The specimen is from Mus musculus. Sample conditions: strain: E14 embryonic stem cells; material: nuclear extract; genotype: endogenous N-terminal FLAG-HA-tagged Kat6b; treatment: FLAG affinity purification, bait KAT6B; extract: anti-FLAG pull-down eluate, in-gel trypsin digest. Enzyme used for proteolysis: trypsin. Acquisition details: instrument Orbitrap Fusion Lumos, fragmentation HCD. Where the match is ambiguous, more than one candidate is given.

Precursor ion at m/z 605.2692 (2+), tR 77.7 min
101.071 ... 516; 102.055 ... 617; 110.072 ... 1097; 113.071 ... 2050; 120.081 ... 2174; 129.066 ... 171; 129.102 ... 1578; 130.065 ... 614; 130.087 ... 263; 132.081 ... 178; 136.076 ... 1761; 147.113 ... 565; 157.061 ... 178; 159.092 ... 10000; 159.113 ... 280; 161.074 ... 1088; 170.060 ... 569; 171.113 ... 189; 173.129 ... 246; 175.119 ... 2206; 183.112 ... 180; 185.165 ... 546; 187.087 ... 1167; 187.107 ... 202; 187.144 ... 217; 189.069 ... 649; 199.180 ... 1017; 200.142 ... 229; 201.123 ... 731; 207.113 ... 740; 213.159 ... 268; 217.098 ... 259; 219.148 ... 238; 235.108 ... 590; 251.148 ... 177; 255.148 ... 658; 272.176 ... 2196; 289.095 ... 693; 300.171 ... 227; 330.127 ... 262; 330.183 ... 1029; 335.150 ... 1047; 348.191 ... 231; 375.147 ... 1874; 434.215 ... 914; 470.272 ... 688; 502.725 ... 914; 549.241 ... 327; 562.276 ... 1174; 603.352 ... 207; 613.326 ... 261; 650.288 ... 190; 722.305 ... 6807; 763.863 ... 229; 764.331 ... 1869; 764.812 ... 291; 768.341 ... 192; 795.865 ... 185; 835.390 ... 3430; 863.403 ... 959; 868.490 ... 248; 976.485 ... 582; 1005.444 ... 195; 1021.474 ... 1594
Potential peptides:
- GMWIC(+57.02)QVC(+57.02)R: 99%
Mods: carbamidomethylation on C5 and carbamidomethylation on C8; Monoisotopic mass: 1208.5253 Da; Precursor mass error: -1.2 ppm; Matched intensity: 56%; Backbone bonds with an ion: 7 of 8; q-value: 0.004; Protein: Histone acetyltransferase KAT6B (Kat6b, Q8BRB7); Protein positions: 311-319; Taxon: Mus musculus; Stretches of unproven order: G1-M2
Matched peaks:
101.071 ... 516 [immonium Q]; 102.055 ... 617 [unassigned]; 110.072 ... 1097 [unassigned]; 113.071 ... 2050 [unassigned]; 120.081 ... 2174 [unassigned]; 129.066 ... 171 [unassigned]; 129.102 ... 1578 [unassigned]; 130.065 ... 614 [unassigned]; 130.087 ... 263 [unassigned]; 132.081 ... 178 [unassigned]; 136.076 ... 1761 [unassigned]; 147.113 ... 565 [unassigned]; 157.061 ... 178 [unassigned]; 159.092 ... 10000 [immonium W]; 159.113 ... 280 [unassigned]; 161.074 ... 1088 [a2]; 170.060 ... 569 [unassigned]; 171.113 ... 189 [unassigned]; 173.129 ... 246 [unassigned]; 175.119 ... 2206 [y1]; 183.112 ... 180 [unassigned]; 185.165 ... 546 [unassigned]; 187.087 ... 1167 [unassigned]; 187.107 ... 202 [unassigned]; 187.144 ... 217 [unassigned]; 189.069 ... 649 [b2]; 199.180 ... 1017 [unassigned]; 200.142 ... 229 [unassigned]; 201.123 ... 731 [unassigned]; 207.113 ... 740 [unassigned]; 213.159 ... 268 [unassigned]; 217.098 ... 259 [unassigned]; 219.148 ... 238 [unassigned]; 235.108 ... 590 [unassigned]; 251.148 ... 177 [unassigned]; 255.148 ... 658 [unassigned]; 272.176 ... 2196 [int WI-CO]; 289.095 ... 693 [int C(+57.02)Q]; 300.171 ... 227 [int WI]; 330.127 ... 262 [unassigned]; 330.183 ... 1029 [unassigned]; 335.150 ... 1047 [y2]; 348.191 ... 231 [unassigned]; 375.147 ... 1874 [b3]; 434.215 ... 914 [y3]; 470.272 ... 688 [unassigned]; 502.725 ... 914 [y7-NH3^2]; 549.241 ... 327 [unassigned]; 562.276 ... 1174 [y4]; 603.352 ... 207 [unassigned]; 613.326 ... 261 [unassigned]; 650.288 ... 190 [unassigned]; 722.305 ... 6807 [y5]; 763.863 ... 229 [unassigned]; 764.331 ... 1869 [unassigned]; 764.812 ... 291 [unassigned]; 768.341 ... 192 [unassigned]; 795.865 ... 185 [unassigned]; 835.390 ... 3430 [y6]; 863.403 ... 959 [unassigned]; 868.490 ... 248 [unassigned]; 976.485 ... 582 [unassigned]; 1005.444 ... 195 [unassigned]; 1021.474 ... 1594 [y7]